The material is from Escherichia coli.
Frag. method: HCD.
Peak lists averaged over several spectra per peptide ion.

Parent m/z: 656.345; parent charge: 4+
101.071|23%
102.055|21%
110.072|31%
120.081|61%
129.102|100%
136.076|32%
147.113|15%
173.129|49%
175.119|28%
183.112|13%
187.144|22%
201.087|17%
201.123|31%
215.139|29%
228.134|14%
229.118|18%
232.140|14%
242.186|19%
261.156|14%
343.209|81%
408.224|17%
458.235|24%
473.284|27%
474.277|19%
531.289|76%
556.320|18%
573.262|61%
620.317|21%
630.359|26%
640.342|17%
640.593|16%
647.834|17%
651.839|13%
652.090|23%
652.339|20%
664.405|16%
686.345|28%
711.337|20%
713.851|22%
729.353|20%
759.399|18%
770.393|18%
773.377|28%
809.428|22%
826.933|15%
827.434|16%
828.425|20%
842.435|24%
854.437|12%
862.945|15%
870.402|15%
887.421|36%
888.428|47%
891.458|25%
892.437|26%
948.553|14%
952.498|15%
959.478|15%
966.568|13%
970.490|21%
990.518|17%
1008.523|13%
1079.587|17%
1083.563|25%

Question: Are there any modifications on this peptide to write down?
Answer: Yes. To be listed: oxidation on M19.

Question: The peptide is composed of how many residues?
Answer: A total of 23 residues.

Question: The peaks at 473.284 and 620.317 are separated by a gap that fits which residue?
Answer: Taking the difference yields 147.033, in agreement with methionine (M) with oxidation, residue mass 147.035.

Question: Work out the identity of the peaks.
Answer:
y1 +R	175.119
y4 +ANI	473.284
y5 +M(ox)	620.317
y8 +GSQ	892.437
y12^2	713.851
y13^2 +L	770.393
y14^2 +L	826.933
b2 +EA	201.087
b7	729.353
b8 +L	842.435
b9 +Q	970.490
b10 +L	1083.563
b14^2	809.428
y5-64	556.320
y8-64	828.425
b7-18	711.337
b9-18	952.498
a1	102.055
precursor-64^4	640.342
precursor-18^4	651.839
precursor-17^4	652.090
imm(Q)	101.071
imm(H)	110.072
imm(F)	120.081
precursor-64^4 13C	640.593
precursor-17^4 13C	652.339
y14^2 13C	827.434

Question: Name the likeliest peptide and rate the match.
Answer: EAGRLDSLQLLHFHLGSQM(ox)ANIR [secure]

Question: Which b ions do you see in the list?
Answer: b2, b7, b8, b9, b10 and b14.

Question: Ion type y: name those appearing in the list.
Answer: y1, y4, y5, y8, y12, y13 and y14.